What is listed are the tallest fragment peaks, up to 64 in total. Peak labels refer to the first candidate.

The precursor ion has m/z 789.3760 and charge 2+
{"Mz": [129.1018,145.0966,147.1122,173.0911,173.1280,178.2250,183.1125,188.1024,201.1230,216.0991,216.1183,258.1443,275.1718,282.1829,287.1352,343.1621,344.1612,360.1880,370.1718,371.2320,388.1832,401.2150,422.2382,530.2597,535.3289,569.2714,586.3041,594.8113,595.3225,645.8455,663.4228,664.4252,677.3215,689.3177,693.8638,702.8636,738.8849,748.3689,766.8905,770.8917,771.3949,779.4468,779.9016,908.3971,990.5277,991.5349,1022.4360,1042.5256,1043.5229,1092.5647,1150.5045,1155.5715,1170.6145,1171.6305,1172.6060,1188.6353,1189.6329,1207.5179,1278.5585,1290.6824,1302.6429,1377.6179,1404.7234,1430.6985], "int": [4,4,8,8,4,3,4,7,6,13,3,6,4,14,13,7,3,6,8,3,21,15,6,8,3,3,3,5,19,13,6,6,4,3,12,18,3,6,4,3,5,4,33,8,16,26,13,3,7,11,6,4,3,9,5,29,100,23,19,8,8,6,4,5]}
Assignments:
| m/z | ion |
|---|---|
| 173.1280 | a2 |
| 183.1125 | b2-18 |
| 201.1230 | b2 |
| 282.1829 | b3-18 |
| 287.1352 | y2-17 |
| 371.2320 | b4 |
| 401.2150 | y3 |
| 530.2597 | y4 |
| 677.3215 | y5 |
| 689.3177 | y12^2 |
| 748.3689 | y6 |
| 908.3971 | y7 |
| 1022.4360 | y8 |
| 1150.5045 | y9 |
| 1207.5179 | y10 |
| 1278.5585 | y11 |
| 1377.6179 | y12 |
Proposed peptide: VTVAGQNC[Carbamidomethyl]AFEPER
Conf.: 99%
Modified residues: carbamidomethylation on C8
Theoretical neutral mass: 1576.7304 Da
Error: +4.5 ppm
Share of listed intensity explained: 24%
Backbone bonds with an ion: 10 of 13
Order taken from the database: V1-T2, P12-R14
Likely co-fragmented peptide: TANTPTPDDKLFQK, 2+, precursor 788.41. Ions: y1 147.1122, b2 173.0911, y2 275.1718, b4 388.1832, y3 422.2382, y4 535.3289, y5 663.4228, y8 990.5277, y10 1188.6353

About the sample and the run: The digesting enzyme was trypsin. Recorded with HCD fragmentation (instrument: Orbitrap Fusion Lumos).